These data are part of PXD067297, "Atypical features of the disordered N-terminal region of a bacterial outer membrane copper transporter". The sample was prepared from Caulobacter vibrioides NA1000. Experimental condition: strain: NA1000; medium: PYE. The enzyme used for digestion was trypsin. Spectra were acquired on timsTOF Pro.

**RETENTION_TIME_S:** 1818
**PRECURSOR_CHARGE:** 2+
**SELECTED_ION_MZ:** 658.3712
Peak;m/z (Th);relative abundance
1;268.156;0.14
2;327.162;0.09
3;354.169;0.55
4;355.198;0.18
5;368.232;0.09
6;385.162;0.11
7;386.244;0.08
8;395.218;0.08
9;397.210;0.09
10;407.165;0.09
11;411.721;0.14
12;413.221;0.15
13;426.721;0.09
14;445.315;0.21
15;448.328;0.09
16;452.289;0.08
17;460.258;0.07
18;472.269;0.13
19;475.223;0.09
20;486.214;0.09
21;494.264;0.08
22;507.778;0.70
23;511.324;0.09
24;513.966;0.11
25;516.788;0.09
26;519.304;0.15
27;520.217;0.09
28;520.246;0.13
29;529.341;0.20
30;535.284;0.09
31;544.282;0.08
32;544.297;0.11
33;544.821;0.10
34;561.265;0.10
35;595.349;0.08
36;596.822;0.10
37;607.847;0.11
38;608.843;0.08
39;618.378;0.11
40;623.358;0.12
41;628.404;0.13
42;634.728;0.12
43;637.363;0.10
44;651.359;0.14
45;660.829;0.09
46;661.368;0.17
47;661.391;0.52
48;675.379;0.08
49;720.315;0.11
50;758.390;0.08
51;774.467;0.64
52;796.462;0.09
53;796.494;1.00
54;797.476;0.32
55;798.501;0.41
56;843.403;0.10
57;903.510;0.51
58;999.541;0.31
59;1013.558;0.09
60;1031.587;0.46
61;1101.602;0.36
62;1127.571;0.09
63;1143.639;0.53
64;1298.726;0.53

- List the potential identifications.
  TLTGM[+15.9949]PAVALTPK 0.99

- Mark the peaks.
  355.198  b4-H2O
472.269  y9++
511.324  y5-H2O
520.246  b5
529.341  y5
607.847  y12++
628.404  y6
796.494  y8
1101.602  y11

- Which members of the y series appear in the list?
  y5, y6, y8, y9, y11 and y12.